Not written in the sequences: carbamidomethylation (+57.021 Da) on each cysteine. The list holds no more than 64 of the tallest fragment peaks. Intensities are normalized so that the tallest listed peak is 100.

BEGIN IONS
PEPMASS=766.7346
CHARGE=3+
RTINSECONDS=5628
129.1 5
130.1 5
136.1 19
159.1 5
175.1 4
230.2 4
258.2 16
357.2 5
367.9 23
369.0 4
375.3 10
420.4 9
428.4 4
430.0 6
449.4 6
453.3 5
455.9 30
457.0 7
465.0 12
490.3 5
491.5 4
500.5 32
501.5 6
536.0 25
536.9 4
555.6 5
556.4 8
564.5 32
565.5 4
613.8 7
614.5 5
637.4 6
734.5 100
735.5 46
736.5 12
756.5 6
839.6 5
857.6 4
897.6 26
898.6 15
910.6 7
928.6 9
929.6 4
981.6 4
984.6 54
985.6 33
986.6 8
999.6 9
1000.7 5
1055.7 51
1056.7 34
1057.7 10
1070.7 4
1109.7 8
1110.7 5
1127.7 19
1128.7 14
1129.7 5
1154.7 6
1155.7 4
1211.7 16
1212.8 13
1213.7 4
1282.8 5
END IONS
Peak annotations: none made
Interpretation: no peptide assigned

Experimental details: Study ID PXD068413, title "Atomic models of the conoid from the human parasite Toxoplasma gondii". Sample source (organism): Toxoplasma gondii. Enzyme used for proteolysis: trypsin. Instrument = Orbitrap Eclipse. Expect fragment mass errors of up to 0.5 m/z.